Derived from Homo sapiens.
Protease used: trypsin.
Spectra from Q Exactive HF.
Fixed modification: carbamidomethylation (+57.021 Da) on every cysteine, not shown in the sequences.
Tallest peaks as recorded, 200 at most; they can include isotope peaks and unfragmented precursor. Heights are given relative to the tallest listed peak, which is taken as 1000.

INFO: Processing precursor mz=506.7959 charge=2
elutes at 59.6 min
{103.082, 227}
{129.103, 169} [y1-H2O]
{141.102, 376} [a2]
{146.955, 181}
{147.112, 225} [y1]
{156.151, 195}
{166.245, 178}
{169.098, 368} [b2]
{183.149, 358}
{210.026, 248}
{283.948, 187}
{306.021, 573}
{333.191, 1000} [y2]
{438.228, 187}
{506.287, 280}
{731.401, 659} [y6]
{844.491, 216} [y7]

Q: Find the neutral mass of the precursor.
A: Take the m/z, subtract 1.00728, multiply what remains by 2, and you get 1011.577 Da.

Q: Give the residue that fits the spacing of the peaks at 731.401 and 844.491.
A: The peaks are 113.090 apart, matching leucine or isoleucine (L/I) with residue mass 113.084.

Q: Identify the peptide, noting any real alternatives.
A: APLGLLDWK (confident)

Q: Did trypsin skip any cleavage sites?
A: None.